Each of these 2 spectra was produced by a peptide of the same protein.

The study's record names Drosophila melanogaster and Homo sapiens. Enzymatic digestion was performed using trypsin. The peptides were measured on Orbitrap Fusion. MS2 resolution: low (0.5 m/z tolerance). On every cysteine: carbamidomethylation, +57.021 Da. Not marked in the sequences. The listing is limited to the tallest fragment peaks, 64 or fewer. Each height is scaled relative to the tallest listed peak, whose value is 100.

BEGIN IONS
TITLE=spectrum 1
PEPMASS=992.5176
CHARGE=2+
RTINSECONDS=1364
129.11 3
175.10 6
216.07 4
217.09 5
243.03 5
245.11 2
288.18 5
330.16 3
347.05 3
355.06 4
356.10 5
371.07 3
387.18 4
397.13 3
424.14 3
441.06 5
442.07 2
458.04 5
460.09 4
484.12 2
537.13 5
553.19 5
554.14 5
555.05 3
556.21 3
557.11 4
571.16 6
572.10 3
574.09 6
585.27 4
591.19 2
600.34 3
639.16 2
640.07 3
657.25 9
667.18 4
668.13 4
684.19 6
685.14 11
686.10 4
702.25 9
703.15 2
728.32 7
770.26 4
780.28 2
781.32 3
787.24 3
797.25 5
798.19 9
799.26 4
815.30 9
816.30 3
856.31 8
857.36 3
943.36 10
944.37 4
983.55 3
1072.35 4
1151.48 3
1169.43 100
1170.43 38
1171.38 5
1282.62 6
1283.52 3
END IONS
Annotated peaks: 175.10: y1 +R, 288.18: y2 +I, 387.18: y3 +V, 600.34: y5 +NV, 657.25: y6 +G, 728.32: y7 +A, 856.31: y9 +GA, 943.36: y10 +S, 1072.35: y11 +E, 1169.43: y12 +P, 1282.62: y13 +L, 245.11: b2 +ML, 460.09: b5 +SGA, 574.09: b6 +N, 702.25: b7 +Q, 815.30: b8 +L, 781.32: y8-H2O, 1151.48: y12-H2O, 371.07: b4-H2O, 556.21: b6-H2O, 557.11: b6-NH3, 684.19: b7-H2O, 685.14: b7-NH3, 797.25: b8-H2O, 798.19: b8-NH3, 217.09: a2, 787.24: a8, 686.10: b7-NH3 M+1, 703.15: b7 M+1, 816.30: b8 M+1, 857.36: y9 M+1, 944.37: y10 M+1, 1170.43: y12 M+1, 1283.52: y13 M+1
ID: MLSGANQLPESGAAGNVVIR
Probability correct: 0.99

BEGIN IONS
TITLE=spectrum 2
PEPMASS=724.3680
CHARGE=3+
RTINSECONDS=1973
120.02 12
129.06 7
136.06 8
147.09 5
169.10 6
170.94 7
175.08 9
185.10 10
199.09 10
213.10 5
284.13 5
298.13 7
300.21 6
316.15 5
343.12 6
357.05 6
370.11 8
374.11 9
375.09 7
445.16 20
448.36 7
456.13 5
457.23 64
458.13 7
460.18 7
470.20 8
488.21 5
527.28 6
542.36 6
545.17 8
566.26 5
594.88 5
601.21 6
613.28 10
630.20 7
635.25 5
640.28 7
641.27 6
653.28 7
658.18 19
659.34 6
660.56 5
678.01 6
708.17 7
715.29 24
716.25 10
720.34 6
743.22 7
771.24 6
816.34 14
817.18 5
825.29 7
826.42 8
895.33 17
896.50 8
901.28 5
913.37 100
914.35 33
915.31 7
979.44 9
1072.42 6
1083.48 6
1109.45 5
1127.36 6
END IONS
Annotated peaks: 175.08: y1 +R, 374.11: y3 +AQ, 445.16: y4 +A, 715.29: y7 +GNV, 816.34: y8 +T, 913.37: y9 +P, 457.23: y9(2+), 1083.48: y11 +GL, 542.36: y11(2+), 316.15: b3 +DSL, 545.17: b5 +ND, 771.24: b7 +IL, 895.33: y9-H2O, 298.13: b3-H2O, 658.18: b6 or y6, 716.25: y7 M+1, 817.18: y8 M+1, 896.50: y9-H2O M+1, 914.35: y9 M+1
ID: DSLNDILSETGLPTGNVAAQR
Probability correct: 0.98

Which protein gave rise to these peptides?
CIN85 and CD2AP related, isoform J (cindr, A0A0B4KI34, Drosophila melanogaster).

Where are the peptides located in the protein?
DSLNDILSETGLPTGNVAAQR (470-490), MLSGANQLPESGAAGNVVIR (610-629).

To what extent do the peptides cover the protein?
Out of 941 residues, 41; that is 4%.